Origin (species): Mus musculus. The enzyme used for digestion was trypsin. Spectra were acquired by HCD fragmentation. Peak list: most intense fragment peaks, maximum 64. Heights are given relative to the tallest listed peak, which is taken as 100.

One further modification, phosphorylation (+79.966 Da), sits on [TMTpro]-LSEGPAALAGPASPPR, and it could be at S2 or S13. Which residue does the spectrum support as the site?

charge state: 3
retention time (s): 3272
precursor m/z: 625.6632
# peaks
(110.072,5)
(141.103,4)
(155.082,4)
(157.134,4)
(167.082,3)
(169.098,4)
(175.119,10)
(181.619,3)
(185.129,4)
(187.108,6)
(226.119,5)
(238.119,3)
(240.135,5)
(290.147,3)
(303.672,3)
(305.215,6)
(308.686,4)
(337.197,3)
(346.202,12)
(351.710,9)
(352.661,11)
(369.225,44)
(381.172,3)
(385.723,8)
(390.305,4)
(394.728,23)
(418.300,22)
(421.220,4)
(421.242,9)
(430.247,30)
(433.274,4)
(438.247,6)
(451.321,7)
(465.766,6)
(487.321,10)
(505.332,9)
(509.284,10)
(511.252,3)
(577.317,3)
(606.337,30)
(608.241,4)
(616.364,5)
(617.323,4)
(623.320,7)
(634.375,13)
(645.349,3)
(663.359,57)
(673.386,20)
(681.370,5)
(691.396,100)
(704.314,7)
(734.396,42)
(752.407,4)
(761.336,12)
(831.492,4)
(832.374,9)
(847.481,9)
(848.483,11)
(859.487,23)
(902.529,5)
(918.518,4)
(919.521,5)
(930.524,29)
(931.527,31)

The modified residue is S13: [TMTpro]-LSEGPAALAGPAS[Phospho]PPR. Compatible with b4 at 691.396, b6 at 859.487 and b7 at 930.524: S13. Not compatible: S2.

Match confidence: confident, 99%
Peak identities: 691.396 is b4, 663.359 is y7-H3PO4, 369.225 is y3, 734.396 is y8-H3PO4, 931.527 is b7 iso1, 606.337 is y6-H3PO4, 930.524 is b7, 859.487 is b6, 418.300 is b1, 673.386 is b4-H2O, 634.375 is b3, 761.336 is y7, 352.661 is y6 2+, 175.119 is y1, 509.284 is y5-H3PO4, 487.321 is b2-H2O, 847.481 is y9-H3PO4, 832.374 is y8, 505.332 is b2, 704.314 is y6, 305.215 is tag ion, 438.247 is y4-H3PO4, 616.364 is b3-H2O, 226.119 is internal GPA, 902.529 is a7, 240.135 is internal PAA, 919.521 is y10-H3PO4 iso1, 185.129 is internal AL, 169.098 is internal PA, 918.518 is y10-H3PO4, 157.134 is internal AL-CO, 155.082 is internal GP, 141.103 is internal PA-CO, 831.492 is a6, 390.305 is a1, 303.672 is y6-H3PO4 2+, 381.172 is y7 2+